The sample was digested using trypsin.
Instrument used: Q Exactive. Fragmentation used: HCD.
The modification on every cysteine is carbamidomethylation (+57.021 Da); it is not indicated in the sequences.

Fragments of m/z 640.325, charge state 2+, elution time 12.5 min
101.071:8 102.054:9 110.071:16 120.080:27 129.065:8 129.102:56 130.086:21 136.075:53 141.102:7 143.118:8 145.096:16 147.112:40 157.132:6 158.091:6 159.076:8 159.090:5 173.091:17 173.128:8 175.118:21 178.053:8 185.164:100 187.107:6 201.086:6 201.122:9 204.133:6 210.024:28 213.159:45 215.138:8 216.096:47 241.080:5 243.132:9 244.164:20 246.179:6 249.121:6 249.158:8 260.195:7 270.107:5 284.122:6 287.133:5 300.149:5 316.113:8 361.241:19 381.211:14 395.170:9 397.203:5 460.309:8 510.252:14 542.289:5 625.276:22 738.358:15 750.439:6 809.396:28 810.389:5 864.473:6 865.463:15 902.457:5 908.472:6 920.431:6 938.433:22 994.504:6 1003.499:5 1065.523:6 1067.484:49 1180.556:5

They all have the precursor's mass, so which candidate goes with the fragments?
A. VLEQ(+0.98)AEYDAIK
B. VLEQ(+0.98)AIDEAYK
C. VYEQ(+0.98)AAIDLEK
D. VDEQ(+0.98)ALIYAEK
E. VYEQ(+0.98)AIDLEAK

B fits best. b and y ion matches: 9 for A, 11 for B, 2 for C, 3 for D and 2 for E.

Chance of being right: 99%
Fragment annotation: 102.054 imm E, 129.102 y1-H2O, 130.086 y1-NH3, 136.075 imm Y, 147.112 y1, 173.091 Q(+0.98)A-CO internal, 185.164 a2, 201.086 Q(+0.98)A internal, 213.159 b2, 215.138 LE-CO internal, 243.132 LE internal, 316.113 DEA internal, 381.211 y3, 510.252 y4, 542.289 b5, 625.276 y5, 738.358 y6, 809.396 y7, 920.431 y8-H2O, 938.433 y8, 1067.484 y9, 1180.556 y10